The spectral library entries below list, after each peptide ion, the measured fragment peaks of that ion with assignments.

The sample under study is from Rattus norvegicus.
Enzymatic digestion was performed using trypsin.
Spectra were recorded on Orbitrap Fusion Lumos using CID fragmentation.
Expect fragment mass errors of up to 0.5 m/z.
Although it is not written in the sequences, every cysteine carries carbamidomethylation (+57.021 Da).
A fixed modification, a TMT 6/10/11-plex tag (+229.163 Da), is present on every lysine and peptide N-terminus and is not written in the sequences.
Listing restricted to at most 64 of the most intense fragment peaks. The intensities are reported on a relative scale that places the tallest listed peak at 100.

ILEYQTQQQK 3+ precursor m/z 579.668
230.11 8
307.77 8
316.92 12 y3(2+)
343.23 3 b1
358.17 3
366.39 3
371.87 6
375.05 4
376.28 39 y1
380.66 7
414.60 3
415.39 3
422.68 6
431.35 20 y5(2+)
438.85 8 b5(2+)
480.43 14 b6-H2O(2+)
486.21 4
487.12 3
489.34 23 b6(2+)
493.86 3
495.45 3 y6(2+)
503.26 3
504.34 36 y2
505.35 3 y2+i
530.14 4
534.49 7
544.43 27 b7-H2O(2+)
553.41 13 b7(2+)
557.34 5 a3
558.29 4
559.14 9
562.03 7
562.66 5
564.71 5
568.04 100 y7-H2O(2+)
570.61 3
573.62 35 precursor-H2O(3+)
585.35 7 b3
590.26 6
599.76 4
608.53 18 b8-H2O(2+)
615.30 4
617.48 32 b8(2+)
632.34 31 y3
633.25 5 y3+i
651.17 3
672.61 8
677.30 3
678.33 3
681.46 28 b9(2+)
682.32 3
696.62 4
697.46 3
748.41 6 b4
760.42 5 y4
781.50 6
789.68 7
790.53 4
876.44 28 b5
877.44 6 b5+i
977.54 10 b6
978.54 3 b6+i
1105.60 8 b7
1106.62 3 b7+i
Estimated confidence: near certain, 99%

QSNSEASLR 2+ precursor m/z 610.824
175.17 4 y1
230.18 7
271.22 2
330.19 5 a1
358.16 10 b1 or y3-NH3
376.19 3
405.92 2
414.74 2
429.28 2
445.15 4 b2
446.20 34 y4
449.52 3
473.28 3
500.87 2
501.98 3
513.72 2
537.48 2
540.71 2
553.27 3
557.32 3 y5-H2O
558.29 3
559.33 6 b3
560.59 5
561.73 3
562.49 2
566.20 2
570.45 3
575.31 5 y5
578.88 18
586.22 3
587.04 4
587.91 4
588.68 4
589.74 10
593.04 10
594.55 5
595.73 11
596.73 2
601.99 100 precursor-H2O(2+)
603.04 3
628.33 2 b4-H2O
646.32 5 b4
662.26 3 y6
747.39 5 a5
757.36 3 b5-H2O
775.38 39 b5
776.29 8
845.37 2 y8-H2O
846.42 16 b6
862.34 2
863.42 23 y8
864.50 3 y8+i
915.39 7 b7-H2O
933.46 16 b7
991.46 7
1018.56 2
1028.50 7 b8-H2O
1044.54 3
1045.49 5
1046.57 16 b8
1062.51 34
1063.49 18
1064.51 13
1066.54 6
Estimated confidence: near certain, 99%

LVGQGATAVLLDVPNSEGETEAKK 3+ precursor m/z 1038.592
343.32 6 b1
376.32 5 y1
419.98 11
442.32 7 b2
455.51 19
513.88 11 b9(2+)
517.76 5 y5(2+)
570.63 5
611.02 11 y7(2+)
627.40 10 b4
684.43 9 b5
719.25 8
755.47 7 b6
804.53 9 y3
815.89 13
824.78 100 y11(2+)
825.83 9
856.50 8 b7
857.45 8
866.13 6
874.29 82 y12(2+)
875.04 19
927.63 20 b8
928.61 12 b8+i
931.76 14 y13(2+)
983.67 7
988.69 12
1004.90 9
1007.13 6
1012.35 5
1017.90 16
1018.71 5
1023.34 26
1026.69 23 b9
1027.58 15 b9+i
1028.64 9
1094.57 12 y16(2+)
1130.02 7
1139.70 17 b10
1140.73 8 b10+i
1142.60 5
1180.78 7
1216.39 6
1220.74 9 y7
1221.79 8 y7+i
1244.58 9 y20(2+)
1252.81 5 b11
1253.79 7
1337.13 17 y22(2+)
1367.83 34 b12
1368.80 33 b12+i
1370.04 24
1386.93 13
1443.41 6
1466.90 20 b13
1468.01 23
1469.06 7
1470.98 6
1479.10 20
1480.05 10
1481.07 7
1647.93 29 y11
1648.93 42
1650.00 17
Estimated confidence: near certain, 99%

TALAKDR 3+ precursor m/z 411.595
158.06 2 y1-NH3
175.18 19 y1
176.10 1
230.19 3
273.11 1
293.94 1
322.97 1
331.21 1
346.57 2
359.70 2
376.22 1
389.70 2
390.60 2
395.89 4
397.05 6
397.87 1
399.77 1
401.20 5
402.29 5 b2
405.60 9 precursor-H2O(3+)
433.25 2
451.79 2 y6(2+)
458.46 1
472.21 10 b5(2+)
472.94 2
481.08 2
493.86 2
502.43 6
507.71 1
515.25 4 b3
520.91 2 b6-H2O(2+)
529.76 100 b6(2+)
530.45 28
537.56 3
538.48 38
539.26 28
539.89 9
552.83 1
553.92 2
586.43 1
630.29 1
901.50 2
903.56 3
904.49 1
Estimated confidence: near certain, 99%

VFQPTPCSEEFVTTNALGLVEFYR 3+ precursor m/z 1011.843
338.26 9 y2
476.32 11 b2
485.31 20 y3
604.41 23 b3
605.39 9 b3+i
614.37 71 y4
615.38 29 y4+i
713.44 38 y5
714.37 21 y5+i
776.69 15
802.51 31 b5
803.54 16 b5+i
826.51 34 y6
827.47 14 y6+i
876.89 15 b13(2+)
883.50 66 y7
884.53 44 y7+i
885.60 10
909.32 9
918.31 21
919.20 10
982.85 11
985.07 10
991.27 9
993.39 12
996.59 30 y8
997.70 22 y8+i
998.77 10
999.67 9
1000.54 16
1019.89 86 b16(2+)
1020.68 39
1047.73 9
1067.72 28 y9
1068.65 17 y9+i
1076.38 44 b17(2+)
1077.22 31
1095.91 9
1096.68 12
1102.61 9
1104.50 10 b18(2+)
1105.30 59
1117.03 9 y19(2+)
1146.62 10 b8
1152.72 10
1161.04 19 b19(2+)
1161.83 91
1162.78 11
1181.67 13 y10
1182.64 11 y10+i
1201.82 8 b20-H2O(2+)
1211.09 100 b20(2+)
1211.81 64
1228.36 9
1275.83 37
1349.09 22 b22(2+)
1349.82 26
1383.81 10 y12
1384.75 11
1430.65 19 b23(2+)
1431.34 32
1650.78 15 b12
1651.83 26
1652.78 11
Estimated confidence: near certain, 99%